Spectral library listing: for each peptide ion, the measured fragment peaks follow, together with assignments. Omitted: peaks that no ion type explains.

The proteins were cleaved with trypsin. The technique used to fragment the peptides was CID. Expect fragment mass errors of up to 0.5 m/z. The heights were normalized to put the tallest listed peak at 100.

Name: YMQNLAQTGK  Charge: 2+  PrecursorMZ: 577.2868
<pre>
- 204.08;5 y2
- 267.08;26 a2
- 295.06;18 b2
- 305.13;19 y3
- 416.23;6 y4-NH3
- 421.36;23 y8-H2O 2+
- 423.18;14 b3
- 430.38;32 y8 2+
- 487.27;5 y5-NH3
- 495.90;17 y9 2+
- 504.33;76 y5
- 505.32;13 y5 M+1
- 520.28;5 b4-NH3
- 537.26;11 b4
- 568.56;54 prec-H2O 2+
- 617.39;17 y6
- 618.38;4 y6 M+1
- 633.28;14 b5-NH3
- 634.22;4 b5-NH3 M+1
- 650.27;32 b5
- 651.30;6 b5 M+1
- 704.27;10 b6-NH3
- 721.37;12 b6
- 731.43;59 y7
- 732.42;14 y7 M+1
- 832.37;8 b7-NH3
- 842.48;17 y8-NH3
- 843.49;7 y8-NH3 M+1
- 849.42;14 b7
- 850.47;4 b7 M+1
- 859.47;100 y8
- 860.49;34 y8 M+1
- 950.51;6 b8
- 990.55;5 y9
</pre>
Posterior probability: 99%

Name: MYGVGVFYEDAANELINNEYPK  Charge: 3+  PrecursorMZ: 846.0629
<pre>
- 244.15;5 y2
- 407.32;23 y3
- 451.33;5 b4
- 589.45;5 b6-H2O
- 607.35;22 b6
- 608.44;6 b6 M+1
- 650.48;10 y5
- 651.66;5 y5 M+1
- 747.44;6 y6-NH3
- 754.43;9 b7
- 764.45;54 y6
- 765.54;16 y6 M+1
- 774.04;56 b14 2+
- 810.74;10 y14 2+
- 821.66;4 b15-H2O 2+
- 830.41;13 b15 2+
- 860.55;4 y7-NH3
- 877.54;49 y7
- 878.57;13 y7 M+1
- 886.98;6 b16 2+
- 892.22;5 y15 2+
- 917.53;9 b8
- 918.69;5 b8 M+1
- 965.92;13 y16 2+
- 990.60;17 y8
- 991.62;5 y8 M+1
- 1001.00;6 b18 2+
- 1043.76;11 y18 2+
- 1046.61;10 b9
- 1047.59;4 b9 M+1
- 1065.80;100 b19 2+
- 1119.71;5 y9
- 1121.97;13 y20 2+
- 1147.00;31 b20 2+
- 1161.56;4 b10
- 1232.61;7 b11
- 1303.73;14 b12
- 1546.71;16 b14
- 1547.75;6 b14 M+1
- 1659.94;5 b15
- 1660.81;5 b15 M+1
- 1772.89;7 b16
</pre>
Posterior probability: 99%

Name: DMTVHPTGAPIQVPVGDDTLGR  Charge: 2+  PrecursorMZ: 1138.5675
<pre>
- 446.41;9 y4
- 556.42;12 a5
- 561.38;14 y5
- 566.27;4 b5-H2O
- 584.27;23 b5
- 733.50;9 y7
- 764.44;10 b7-H2O
- 839.55;4 b8
- 847.29;20 y17 2+
- 892.57;6 b9-H2O
- 893.54;6 b9-NH3
- 906.76;34 y18-H2O 2+
- 910.50;33 b9
- 911.58;17 b9 M+1
- 915.88;39 y18 2+
- 929.57;89 y9
- 930.57;36 y9 M+1
- 965.45;6 y19 2+
- 1015.82;8 y20 2+
- 1028.75;15 y10
- 1081.43;60 y21 2+
- 1120.78;16 b11
- 1156.73;6 y11
- 1248.82;15 b12
- 1249.79;10 b12 M+1
- 1347.86;53 b13
- 1348.80;32 b13 M+1
- 1366.81;69 y13
- 1367.83;34 y13 M+1
- 1437.91;9 y14
- 1438.91;6 y14 M+1
- 1494.91;11 y15
- 1495.82;12 y15 M+1
- 1595.92;21 y16
- 1596.96;9 y16 M+1
- 1675.07;8 y17-H2O
- 1693.00;97 y17
- 1693.95;100 y17 M+1
- 1716.03;18 b17
- 1716.95;10 b17 M+1
- 1830.13;10 y18
- 1831.02;14 b18
- 1832.02;7 b18 M+1
</pre>
Posterior probability: 99%